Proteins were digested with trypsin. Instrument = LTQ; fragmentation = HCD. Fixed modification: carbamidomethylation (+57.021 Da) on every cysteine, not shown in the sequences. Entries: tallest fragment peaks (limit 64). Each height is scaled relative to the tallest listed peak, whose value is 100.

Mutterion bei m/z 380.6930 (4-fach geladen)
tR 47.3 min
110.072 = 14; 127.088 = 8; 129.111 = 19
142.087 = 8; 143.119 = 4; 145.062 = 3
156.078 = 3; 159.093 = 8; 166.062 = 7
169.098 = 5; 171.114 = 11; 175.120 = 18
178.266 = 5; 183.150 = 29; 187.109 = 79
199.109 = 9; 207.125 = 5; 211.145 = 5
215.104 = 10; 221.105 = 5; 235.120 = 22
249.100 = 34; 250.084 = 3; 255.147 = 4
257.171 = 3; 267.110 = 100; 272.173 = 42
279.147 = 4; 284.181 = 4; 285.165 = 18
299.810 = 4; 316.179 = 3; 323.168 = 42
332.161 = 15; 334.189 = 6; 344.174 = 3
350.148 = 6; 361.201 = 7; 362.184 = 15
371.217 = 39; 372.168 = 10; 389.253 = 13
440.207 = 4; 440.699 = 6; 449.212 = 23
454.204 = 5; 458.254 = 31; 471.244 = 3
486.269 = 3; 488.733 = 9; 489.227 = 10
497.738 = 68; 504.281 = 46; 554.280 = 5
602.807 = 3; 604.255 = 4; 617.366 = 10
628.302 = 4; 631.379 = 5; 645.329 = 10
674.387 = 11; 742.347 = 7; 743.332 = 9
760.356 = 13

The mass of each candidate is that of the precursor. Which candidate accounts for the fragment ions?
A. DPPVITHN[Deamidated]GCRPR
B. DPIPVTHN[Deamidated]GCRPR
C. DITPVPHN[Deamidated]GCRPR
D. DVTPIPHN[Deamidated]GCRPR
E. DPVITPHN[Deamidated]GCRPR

D. Matched b and y fragment ions: 7 for A, 7 for B, 9 for C, 12 for D and 9 for E.

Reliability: firm, 99%
Identified fragments:
a2: 187.109
y8++: 497.738
y2: 272.173
y5++: 323.168
int. PI-CO: 183.150
y7++: 449.212
int. PH: 235.120
y1: 175.120
y8+++: 332.161
immonium H: 110.072
y6: 760.356
int. TP-CO: 171.114
y5: 645.329
y6-NH3++: 372.168
b2: 215.104
y8-NH3++: 489.227
y6-NH3: 743.332
int. TP: 199.109
int. PHN[Deamidated]: 350.148
y7-NH3++: 440.699
int. PI: 211.145
y9++: 554.280
int. PH-CO: 207.125
y7+++: 299.810
y5-NH3: 628.302
y2-NH3: 255.147
y10++: 602.807